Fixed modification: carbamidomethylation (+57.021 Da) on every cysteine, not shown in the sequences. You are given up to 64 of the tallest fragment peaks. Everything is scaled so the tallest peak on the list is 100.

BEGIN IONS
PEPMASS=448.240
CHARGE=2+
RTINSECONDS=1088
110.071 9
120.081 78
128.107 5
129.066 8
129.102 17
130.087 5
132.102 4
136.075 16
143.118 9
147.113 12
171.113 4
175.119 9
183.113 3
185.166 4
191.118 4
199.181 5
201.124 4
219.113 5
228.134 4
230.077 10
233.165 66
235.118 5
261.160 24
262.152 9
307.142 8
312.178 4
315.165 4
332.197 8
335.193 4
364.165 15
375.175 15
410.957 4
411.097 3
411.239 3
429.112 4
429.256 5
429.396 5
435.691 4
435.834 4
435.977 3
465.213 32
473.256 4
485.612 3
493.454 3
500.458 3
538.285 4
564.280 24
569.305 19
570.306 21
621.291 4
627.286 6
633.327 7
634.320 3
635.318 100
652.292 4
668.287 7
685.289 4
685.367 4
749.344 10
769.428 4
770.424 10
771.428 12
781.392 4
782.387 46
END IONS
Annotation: 147.113 is y1 +K | 307.142 is y2 +C | 364.165 is y3 +G | 465.213 is y4 +T | 564.280 is y5 +V | 635.318 is y6 +A | 782.387 is y7 +F | 261.160 is b2 +IF | 332.197 is b3 +A | 129.102 is y1-H2O | 130.087 is y1-NH3 | 233.165 is a2 | 143.118 is internal AV-CO | 171.113 is internal AV | 183.113 is internal VT-H2O | 191.118 is internal FA-CO | 201.124 is internal VT | 219.113 is internal FA | 120.081 is immonium F
Match: IFAVTGCK
Probability correct: 99%
Monoisotopic mass: 894.4633 Da; Bonds covered: 7 of 7

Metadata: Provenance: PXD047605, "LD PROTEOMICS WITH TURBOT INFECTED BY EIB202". The sample was taken from Scophthalmus maximus. Recorded for this sample: material: liver lipid droplets; time: 48 hours post-injection; treatment: PBS injection (control). Proteolysis was carried out with trypsin. These are HCD spectra acquired on Q Exactive HF.